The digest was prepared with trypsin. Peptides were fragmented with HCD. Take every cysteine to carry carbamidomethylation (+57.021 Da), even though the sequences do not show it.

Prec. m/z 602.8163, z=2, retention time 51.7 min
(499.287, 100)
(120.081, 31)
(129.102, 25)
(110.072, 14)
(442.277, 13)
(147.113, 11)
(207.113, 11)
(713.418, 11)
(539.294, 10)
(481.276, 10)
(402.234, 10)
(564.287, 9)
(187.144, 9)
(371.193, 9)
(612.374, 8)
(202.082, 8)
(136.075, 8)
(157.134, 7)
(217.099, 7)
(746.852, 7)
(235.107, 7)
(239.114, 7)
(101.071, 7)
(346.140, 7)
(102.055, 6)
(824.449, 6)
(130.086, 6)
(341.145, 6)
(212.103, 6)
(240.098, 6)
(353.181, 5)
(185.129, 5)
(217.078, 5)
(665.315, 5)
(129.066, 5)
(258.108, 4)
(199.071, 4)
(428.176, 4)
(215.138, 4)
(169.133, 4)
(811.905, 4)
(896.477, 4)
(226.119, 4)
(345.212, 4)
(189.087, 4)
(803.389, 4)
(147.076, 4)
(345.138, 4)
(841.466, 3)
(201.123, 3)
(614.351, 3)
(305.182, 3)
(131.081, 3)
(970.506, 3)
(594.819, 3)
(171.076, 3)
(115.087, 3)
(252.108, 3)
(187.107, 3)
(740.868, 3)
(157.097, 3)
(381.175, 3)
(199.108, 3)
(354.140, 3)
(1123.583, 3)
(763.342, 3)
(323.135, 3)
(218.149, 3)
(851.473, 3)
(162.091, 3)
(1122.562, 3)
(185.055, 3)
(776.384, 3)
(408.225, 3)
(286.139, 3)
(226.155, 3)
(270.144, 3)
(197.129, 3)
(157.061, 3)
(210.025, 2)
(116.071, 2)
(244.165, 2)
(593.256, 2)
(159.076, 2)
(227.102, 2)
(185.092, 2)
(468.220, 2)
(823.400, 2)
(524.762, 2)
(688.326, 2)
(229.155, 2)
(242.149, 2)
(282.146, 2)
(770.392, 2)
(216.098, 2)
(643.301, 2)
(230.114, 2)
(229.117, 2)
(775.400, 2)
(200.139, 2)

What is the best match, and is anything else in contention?
FSEQTIPPSAK (confidence 90%)

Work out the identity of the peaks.
101.071 [Q immonium]; 102.055 [E immonium]; 120.081 [F immonium]; 129.102 [y(1)-H2O]; 130.086 [y(1)-NH3]; 131.081 [int SA-CO]; 147.113 [y(1)]; 157.097 [int PS-CO]; 159.076 [int SA]; 185.092 [int PS]; 187.144 [int TI-CO]; 197.129 [int TI-H2O]; 200.139 [y(2)-H2O]; 201.123 [y(2)-NH3]; 207.113 [a(2)]; 212.103 [int QT-H2O]; 215.138 [int TI]; 217.099 [b(2)-H2O]; 218.149 [y(2)]; 230.114 [int QT]; 235.107 [b(2)]; 240.098 [int EQ-H2O]; 258.108 [int EQ]; 282.146 [int PPS]; 305.182 [y(3)]; 345.138 [int SEQ]; 346.140 [b(3)-H2O]; 353.181 [int PPSA]; 402.234 [y(4)]; 481.276 [y(5)-H2O]; 499.287 [y(5)]; 593.256 [b(5)]; 612.374 [y(6)]; 688.326 [b(6)-H2O]; 713.418 [y(7)]; 775.400 [a(7)]; 803.389 [b(7)]; 824.449 [y(8)-NH3]

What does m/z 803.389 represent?
m/z 803.389 represents b(7), namely the first 7 residues (FSEQTIP), charge 1+.

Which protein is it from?
Isocitrate dehydrogenase [NAD] subunit gamma, mitochondrial (IDH3G, P51553), residues 40 to 50.